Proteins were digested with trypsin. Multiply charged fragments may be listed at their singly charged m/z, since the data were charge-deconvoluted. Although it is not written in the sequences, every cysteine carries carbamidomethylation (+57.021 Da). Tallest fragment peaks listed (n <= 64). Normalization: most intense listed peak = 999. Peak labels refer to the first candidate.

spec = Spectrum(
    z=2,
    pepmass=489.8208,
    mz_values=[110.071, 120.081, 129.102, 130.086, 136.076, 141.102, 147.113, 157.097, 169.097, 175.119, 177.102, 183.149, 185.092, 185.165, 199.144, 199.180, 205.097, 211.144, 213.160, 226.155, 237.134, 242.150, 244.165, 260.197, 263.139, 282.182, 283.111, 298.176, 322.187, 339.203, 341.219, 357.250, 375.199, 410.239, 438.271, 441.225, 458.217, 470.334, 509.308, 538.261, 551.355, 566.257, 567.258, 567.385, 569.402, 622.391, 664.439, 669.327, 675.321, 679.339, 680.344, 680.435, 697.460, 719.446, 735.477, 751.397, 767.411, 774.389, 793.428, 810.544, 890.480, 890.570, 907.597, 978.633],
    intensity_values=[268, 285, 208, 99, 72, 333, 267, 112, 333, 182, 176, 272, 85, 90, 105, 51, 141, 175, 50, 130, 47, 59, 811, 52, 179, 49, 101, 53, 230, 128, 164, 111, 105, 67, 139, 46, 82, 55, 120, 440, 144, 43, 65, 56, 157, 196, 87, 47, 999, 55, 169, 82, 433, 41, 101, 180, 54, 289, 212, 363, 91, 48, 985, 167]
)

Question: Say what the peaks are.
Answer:
- 129.102: y1-H2O
- 130.086: y1-NH3
- 141.102: a2
- 147.113: y1
- 169.097: b2
- 226.155: y2-H2O
- 244.165: y2
- 282.182: b3
- 339.203: PIQ internal
- 341.219: IQV internal
- 357.250: y3
- 410.239: b4
- 438.271: PIQV internal
- 470.334: y4
- 509.308: b5
- 551.355: PIQVI internal
- 569.402: y5
- 622.391: b6
- 664.439: PIQVII internal
- 680.435: y6-NH3
- 697.460: y6
- 735.477: b7
- 810.544: y7
- 890.570: y8-NH3
- 907.597: y8
- 978.633: p

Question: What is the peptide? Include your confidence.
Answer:
  APIQVIIPK [0.99]

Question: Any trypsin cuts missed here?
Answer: There are none.

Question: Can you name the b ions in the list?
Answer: b2, b3, b4, b5, b6 and b7.